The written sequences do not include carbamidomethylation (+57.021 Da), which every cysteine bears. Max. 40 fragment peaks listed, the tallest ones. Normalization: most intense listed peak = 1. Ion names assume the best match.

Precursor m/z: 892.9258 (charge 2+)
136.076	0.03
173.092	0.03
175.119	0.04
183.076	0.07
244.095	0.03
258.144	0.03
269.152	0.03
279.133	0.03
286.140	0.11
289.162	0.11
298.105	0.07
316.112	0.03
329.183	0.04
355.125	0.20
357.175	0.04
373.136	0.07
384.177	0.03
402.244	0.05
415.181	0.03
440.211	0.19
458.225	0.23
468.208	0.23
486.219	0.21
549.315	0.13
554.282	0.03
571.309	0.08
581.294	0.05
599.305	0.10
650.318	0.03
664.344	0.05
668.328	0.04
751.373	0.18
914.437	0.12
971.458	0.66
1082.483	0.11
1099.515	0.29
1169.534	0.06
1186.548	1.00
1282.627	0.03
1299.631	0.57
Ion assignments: 136.076 (Y immonium), 173.092 (a(2)), 175.119 (y(1)), 183.076 (b(2)-H2O), 244.095 (int ADG), 286.140 (int DGL), 289.162 (y(2)), 298.105 (b(3)-H2O), 316.112 (b(3)), 329.183 (int LSQ), 355.125 (b(4)-H2O), 357.175 (int ADGL), 373.136 (b(4)), 402.244 (y(3)), 458.225 (a(5)), 468.208 (b(5)-H2O), 486.219 (b(5)), 549.315 (y(4)), 571.309 (a(6)), 581.294 (b(6)-H2O), 599.305 (b(6)), 650.318 (y(11)²⁺), 664.344 (y(5)), 668.328 (b(7)-H2O), 751.373 (y(6)), 914.437 (y(7)), 971.458 (y(8)), 1082.483 (y(9)-NH3), 1099.515 (y(9)), 1186.548 (y(10)), 1299.631 (y(11))
Hits:
1) EADGLLSQGYSDFINR	99%
Modifications: none
Chemical formula: C77H117N21O28
Matched intensity: 92%
From protein: ATP-dependent RNA helicase DDX1 (DDX1, Q92499)
Location: 371-386
Species: Homo sapiens
Precursor neutral mass: 1783.837 Da
Order taken from the database: E1-D3

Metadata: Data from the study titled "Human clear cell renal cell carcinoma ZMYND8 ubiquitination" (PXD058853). Source species: Homo sapiens. Conditions of this sample: strain: HEK293T; material: cell lysate immunoprecipitate; genotype: overexpression of tagged ZMYND8, ubiquitin and SPOP. The proteins were cleaved with trypsin. Instrument for these spectra: LTQ Orbitrap Elite. Processing: isotope clusters collapsed and converted to charge 1; other peaks left as measured.